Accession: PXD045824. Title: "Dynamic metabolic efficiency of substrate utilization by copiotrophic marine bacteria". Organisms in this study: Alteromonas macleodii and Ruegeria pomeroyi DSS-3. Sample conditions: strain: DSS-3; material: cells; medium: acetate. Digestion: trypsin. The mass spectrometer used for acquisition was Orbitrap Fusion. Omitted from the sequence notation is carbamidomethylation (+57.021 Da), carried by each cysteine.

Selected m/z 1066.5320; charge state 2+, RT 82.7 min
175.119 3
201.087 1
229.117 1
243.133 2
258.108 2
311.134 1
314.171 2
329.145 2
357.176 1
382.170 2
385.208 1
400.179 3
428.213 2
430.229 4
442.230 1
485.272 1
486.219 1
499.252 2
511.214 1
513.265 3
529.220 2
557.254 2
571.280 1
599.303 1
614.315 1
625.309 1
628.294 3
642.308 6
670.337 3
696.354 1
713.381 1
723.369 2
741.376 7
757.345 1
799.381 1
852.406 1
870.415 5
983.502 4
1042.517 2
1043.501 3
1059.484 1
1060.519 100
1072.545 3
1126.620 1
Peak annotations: y(1) = 175.12, b(2) = 201.09, b(3)-H2O = 311.13, b(3) = 329.15, b(4)-H2O = 382.17, b(4) = 400.18, a(5) = 485.27, b(5) = 513.27, y(12)²⁺ = 696.35, a(7) = 713.38, b(7)-H2O = 723.37, b(7) = 741.38
Proposed sequence: EAQALVERLAAFESEPTDR (0.90)
Modified residues: none | Explained intensity: 15% | Taxon: Ruegeria pomeroyi | Measured neutral mass: 2131.049 Da